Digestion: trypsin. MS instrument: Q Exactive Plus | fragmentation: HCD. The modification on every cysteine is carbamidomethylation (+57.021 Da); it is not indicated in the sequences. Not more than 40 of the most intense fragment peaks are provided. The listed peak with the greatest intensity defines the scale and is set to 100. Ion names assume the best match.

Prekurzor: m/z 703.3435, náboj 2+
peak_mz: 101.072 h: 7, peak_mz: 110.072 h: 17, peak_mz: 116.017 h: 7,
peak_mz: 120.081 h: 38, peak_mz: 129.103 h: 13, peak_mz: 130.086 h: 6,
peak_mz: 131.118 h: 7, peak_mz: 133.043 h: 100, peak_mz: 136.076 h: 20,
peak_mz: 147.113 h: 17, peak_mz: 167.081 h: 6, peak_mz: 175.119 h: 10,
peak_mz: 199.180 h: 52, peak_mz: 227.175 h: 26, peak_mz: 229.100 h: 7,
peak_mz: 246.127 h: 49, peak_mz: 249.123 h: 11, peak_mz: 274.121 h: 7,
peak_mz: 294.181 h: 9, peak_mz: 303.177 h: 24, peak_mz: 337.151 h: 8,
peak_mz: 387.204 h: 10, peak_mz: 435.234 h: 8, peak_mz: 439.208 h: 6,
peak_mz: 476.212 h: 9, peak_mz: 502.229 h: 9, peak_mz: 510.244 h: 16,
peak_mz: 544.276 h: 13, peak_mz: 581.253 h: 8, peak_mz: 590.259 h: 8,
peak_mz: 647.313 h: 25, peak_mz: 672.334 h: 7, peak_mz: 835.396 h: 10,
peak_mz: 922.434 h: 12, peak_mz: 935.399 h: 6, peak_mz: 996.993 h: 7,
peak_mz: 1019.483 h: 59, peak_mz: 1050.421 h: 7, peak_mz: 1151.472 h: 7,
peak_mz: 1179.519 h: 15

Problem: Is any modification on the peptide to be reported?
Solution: Modifications to report: none.

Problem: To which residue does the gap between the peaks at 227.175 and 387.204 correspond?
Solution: Measured gap 160.029 versus residue mass 160.031: a match to cysteine (C) with carbamidomethylation.

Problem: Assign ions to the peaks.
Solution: 147.113 y1, 294.181 y2, 544.276 y4, 672.334 y5, 835.396 y6, 922.434 y7, 1019.483 y8, 510.244 y8^2, 1179.519 y9, 590.259 y9^2, 227.175 b2, 387.204 b3, 129.103 y1-H2O, 130.086 y1-NH3, 581.253 y9-H2O^2, 199.180 a2, 246.127 internal LC-CO, 274.121 internal LC, 476.212 internal PSYQ, 101.072 imm Q, 120.081 imm F, 133.043 imm C(cam), 136.076 imm Y

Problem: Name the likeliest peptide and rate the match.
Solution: LLCPSYQSYFK, 99%

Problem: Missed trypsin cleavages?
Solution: The peptide contains none.

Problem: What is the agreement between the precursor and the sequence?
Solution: The deviation from the calculated m/z of 703.3447 is -1.7 ppm.